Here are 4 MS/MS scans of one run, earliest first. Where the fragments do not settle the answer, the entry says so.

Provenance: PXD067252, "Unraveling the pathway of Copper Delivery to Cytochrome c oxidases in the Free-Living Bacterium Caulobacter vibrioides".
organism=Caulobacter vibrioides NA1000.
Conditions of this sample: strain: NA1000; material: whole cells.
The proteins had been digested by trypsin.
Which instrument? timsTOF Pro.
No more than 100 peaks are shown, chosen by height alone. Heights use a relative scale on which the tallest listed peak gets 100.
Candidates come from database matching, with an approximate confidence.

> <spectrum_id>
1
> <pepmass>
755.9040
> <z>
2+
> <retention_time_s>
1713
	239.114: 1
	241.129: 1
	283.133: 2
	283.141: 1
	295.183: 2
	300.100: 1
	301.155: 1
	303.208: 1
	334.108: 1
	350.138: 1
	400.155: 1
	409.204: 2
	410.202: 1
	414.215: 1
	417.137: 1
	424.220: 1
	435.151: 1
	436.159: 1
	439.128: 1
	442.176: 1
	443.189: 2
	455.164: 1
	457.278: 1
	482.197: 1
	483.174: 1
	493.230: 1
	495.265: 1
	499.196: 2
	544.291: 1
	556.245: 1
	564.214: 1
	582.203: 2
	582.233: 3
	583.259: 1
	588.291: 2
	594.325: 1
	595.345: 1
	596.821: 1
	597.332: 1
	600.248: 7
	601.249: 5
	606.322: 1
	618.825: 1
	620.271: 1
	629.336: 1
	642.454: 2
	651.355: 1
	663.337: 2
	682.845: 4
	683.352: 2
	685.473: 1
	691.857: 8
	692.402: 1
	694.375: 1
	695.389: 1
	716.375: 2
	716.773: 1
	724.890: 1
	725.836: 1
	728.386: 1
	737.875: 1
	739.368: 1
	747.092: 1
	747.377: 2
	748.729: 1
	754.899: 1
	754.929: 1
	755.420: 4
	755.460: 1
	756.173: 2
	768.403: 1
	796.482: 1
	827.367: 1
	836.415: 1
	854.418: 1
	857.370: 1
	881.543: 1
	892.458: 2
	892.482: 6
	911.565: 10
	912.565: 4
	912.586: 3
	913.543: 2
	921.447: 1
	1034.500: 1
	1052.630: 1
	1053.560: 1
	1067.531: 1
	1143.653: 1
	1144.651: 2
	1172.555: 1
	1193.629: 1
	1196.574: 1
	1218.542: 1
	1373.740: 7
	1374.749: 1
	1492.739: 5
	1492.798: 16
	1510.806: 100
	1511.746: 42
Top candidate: HTEMTPEGVLLRK
Conf.: very likely, 90%
Theoretical neutral mass: 1509.7973 Da | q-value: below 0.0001
Fragment annotation: 1510.806: p; 911.565: y8; 600.248: b5; 1373.740: y12; 601.249: b5+i; 912.565: y8+i; 682.845: b12^2; 582.233: b5-18; 747.377: p-17^2; 683.352: b12^2+i; 499.196: b4; 350.138: b3-18; 303.208: y2; 685.473: y6; 442.176: b8^2; 1374.749: y12+i; 1143.653: y10; 239.114: b2

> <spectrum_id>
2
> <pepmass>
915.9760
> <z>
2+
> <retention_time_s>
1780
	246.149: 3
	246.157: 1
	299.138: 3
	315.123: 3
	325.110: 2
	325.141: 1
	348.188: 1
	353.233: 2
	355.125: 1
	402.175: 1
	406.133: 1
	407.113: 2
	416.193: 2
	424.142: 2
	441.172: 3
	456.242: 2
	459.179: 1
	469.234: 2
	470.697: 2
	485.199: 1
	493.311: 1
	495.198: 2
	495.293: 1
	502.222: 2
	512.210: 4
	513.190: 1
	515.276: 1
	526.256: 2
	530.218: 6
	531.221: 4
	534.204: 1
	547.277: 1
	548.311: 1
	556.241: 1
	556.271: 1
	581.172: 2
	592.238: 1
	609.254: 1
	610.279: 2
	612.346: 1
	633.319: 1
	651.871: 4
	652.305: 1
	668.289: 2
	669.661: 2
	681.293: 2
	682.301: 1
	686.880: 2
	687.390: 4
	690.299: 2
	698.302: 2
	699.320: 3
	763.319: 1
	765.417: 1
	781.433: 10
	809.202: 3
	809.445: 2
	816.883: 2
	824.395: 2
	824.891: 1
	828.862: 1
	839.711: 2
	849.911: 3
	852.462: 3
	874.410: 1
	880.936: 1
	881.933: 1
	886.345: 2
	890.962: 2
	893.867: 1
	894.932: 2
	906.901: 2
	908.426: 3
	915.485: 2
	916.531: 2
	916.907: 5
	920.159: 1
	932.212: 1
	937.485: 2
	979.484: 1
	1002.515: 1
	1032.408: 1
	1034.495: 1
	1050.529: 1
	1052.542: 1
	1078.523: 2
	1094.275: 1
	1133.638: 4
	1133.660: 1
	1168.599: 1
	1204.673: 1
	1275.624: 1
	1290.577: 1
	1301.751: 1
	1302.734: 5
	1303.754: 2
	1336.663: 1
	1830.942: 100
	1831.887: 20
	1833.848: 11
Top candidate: SQGADAPAPLAAPHLTSAR
Conf.: very likely, 90%
Theoretical neutral mass: 1829.9384 Da | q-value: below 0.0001
Fragment annotation: 1830.942: p; 781.433: y7; 530.218: b6; 531.221: b6+i; 512.210: b6-18; 1133.638: y11; 908.426: b10; 852.462: y8; 441.172: b5-18; 681.293: b8-17; 698.302: b8; 502.222: a6; 686.880: y14^2; 513.190: b6-17; 682.301: b8-17+i; 1050.529: b12; 246.157: y2; 979.484: b11; 459.179: b5; 1204.673: y12; 609.254: b7-18; 1301.751: y13

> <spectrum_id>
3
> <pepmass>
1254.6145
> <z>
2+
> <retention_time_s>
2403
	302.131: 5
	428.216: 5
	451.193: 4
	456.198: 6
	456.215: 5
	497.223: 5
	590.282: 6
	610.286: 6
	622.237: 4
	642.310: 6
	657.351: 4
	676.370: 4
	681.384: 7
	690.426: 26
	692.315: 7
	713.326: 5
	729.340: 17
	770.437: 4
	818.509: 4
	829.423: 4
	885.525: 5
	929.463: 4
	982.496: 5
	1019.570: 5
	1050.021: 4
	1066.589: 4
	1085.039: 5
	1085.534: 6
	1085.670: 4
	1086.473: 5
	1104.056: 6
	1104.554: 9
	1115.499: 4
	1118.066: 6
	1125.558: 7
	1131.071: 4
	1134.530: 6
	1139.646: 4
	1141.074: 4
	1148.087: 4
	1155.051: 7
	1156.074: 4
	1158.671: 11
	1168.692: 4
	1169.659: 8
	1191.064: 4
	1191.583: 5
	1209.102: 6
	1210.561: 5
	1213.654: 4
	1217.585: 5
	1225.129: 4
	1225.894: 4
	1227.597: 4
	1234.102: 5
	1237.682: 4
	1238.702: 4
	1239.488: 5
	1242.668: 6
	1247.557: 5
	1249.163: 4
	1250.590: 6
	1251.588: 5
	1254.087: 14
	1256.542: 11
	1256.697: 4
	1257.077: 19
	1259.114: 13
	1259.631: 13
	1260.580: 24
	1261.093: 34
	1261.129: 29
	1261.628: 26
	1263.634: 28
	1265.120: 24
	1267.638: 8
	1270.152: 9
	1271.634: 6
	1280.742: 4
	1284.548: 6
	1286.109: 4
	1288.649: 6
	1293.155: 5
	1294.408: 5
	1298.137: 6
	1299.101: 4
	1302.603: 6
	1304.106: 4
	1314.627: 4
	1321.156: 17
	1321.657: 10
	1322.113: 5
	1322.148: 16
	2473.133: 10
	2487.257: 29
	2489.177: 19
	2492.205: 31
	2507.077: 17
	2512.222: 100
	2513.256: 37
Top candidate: ETAPSAATPDMFMGPEGKPLSFVK
Conf.: toss-up, 60%
Fragment annotation: 690.426: y6; 729.340: b8; 1158.671: y11; 1104.554: y21^2+i; 610.286: b7-18; 1104.056: y21^2; 302.131: b3; 818.509: y7; 1131.071: y22-17^2

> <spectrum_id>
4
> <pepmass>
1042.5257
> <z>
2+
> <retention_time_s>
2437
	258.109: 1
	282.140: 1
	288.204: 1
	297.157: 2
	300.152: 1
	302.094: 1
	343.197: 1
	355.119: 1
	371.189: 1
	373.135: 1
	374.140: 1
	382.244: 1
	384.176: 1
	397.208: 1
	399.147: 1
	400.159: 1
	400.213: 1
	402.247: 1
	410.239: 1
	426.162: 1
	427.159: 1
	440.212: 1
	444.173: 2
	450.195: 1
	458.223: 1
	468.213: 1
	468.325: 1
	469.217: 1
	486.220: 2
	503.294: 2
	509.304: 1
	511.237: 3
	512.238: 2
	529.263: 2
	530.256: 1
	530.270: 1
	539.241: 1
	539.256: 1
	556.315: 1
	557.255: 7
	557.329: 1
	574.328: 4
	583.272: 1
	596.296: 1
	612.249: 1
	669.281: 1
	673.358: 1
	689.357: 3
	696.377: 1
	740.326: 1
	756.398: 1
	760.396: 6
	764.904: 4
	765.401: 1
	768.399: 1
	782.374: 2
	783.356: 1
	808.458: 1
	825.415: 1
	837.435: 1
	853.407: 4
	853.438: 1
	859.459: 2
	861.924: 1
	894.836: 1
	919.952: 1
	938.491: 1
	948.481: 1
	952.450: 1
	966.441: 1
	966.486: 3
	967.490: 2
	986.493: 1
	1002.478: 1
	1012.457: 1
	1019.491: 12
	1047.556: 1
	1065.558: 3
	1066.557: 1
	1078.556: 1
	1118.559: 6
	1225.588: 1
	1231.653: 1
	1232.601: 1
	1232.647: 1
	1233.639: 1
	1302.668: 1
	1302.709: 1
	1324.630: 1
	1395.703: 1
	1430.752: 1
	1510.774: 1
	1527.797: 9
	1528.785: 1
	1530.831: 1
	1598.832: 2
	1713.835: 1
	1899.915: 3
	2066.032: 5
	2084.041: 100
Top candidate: LAGEDAPQALVC(cam)VADATNLR
Conf.: near certain, 99%
Theoretical neutral mass: 2083.0368 Da | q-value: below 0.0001
Fragment annotation: 2084.041: p; 1019.491: y9; 1527.797: y14; 557.255: b6; 760.396: y7; 1118.559: y10; 574.328: y5; 853.407: b9; 689.357: y6; 966.486: b10; 1065.558: b11; 1899.915: y18; 859.459: y8; 297.157: int(APQ); 1598.832: y15; 967.490: b10+i; 503.294: y4; 529.263: a6; 486.220: b5; 782.374: b8; 1066.557: b11+i; 539.241: b6-18; 402.247: y3; 825.415: a9; 468.213: b5-18; 410.239: int(PQAL); 1231.653: y11; 373.135: int(AGED); 1395.703: b14; 371.189: b4; 1430.752: y13; 1225.588: b12; 1302.668: y12; 1232.647: y11+i; 1510.774: y14-17; 1713.835: y16; 530.270: a6+i; 258.109: int(AGE); 938.491: a10; 343.197: a4; 374.140: int(AGED)+i; 1002.478: y9-17; 509.304: int(PQALV); 469.217: b5-18+i; 556.315: y5-18; 458.223: a5; 948.481: b10-18; 288.204: y2; 1047.556: b11-18